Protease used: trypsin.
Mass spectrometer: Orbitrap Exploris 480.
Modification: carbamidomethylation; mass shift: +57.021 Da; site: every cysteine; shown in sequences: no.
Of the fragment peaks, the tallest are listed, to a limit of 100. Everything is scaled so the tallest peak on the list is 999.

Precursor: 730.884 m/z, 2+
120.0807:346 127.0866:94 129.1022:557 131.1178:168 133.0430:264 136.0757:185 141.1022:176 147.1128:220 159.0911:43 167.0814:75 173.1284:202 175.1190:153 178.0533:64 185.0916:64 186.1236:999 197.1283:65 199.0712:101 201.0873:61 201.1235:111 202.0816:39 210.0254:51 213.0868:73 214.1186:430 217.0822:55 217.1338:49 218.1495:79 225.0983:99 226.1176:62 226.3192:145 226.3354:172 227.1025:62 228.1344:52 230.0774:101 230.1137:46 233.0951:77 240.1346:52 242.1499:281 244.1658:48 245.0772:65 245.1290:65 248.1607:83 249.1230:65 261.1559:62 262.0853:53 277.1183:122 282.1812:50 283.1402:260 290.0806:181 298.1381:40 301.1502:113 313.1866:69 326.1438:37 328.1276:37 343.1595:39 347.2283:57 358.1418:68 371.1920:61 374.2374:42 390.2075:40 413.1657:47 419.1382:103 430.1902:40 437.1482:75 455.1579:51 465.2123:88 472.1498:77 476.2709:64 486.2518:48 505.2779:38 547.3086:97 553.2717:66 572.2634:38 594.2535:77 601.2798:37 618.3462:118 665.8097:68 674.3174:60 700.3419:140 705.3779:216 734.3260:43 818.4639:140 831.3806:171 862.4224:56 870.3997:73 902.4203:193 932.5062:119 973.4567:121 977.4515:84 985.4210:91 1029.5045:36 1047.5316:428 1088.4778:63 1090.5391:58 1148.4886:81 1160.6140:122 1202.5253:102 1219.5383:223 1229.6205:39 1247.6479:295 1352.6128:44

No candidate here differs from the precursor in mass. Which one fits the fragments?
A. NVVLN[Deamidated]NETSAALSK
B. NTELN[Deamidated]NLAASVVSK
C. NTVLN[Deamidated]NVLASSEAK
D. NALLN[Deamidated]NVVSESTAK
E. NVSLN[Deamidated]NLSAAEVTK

Answer: E (NVSLN[Deamidated]NLSAAEVTK).

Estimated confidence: 95%
What each peak is:
129.10,y1-H2O
147.11,y1
186.12,a2
214.12,b2
230.11,int(SAA)
248.16,y2
283.14,b3-H2O
301.15,b3
343.16,int(LN[Deamidated]N)
347.23,y3
371.19,int(AAEV)
430.19,int(SLN[Deamidated]N)
476.27,y4
547.31,y5
618.35,y6
705.38,y7
818.46,y8
932.51,y9
1047.53,y10
1160.61,y11
1247.65,y12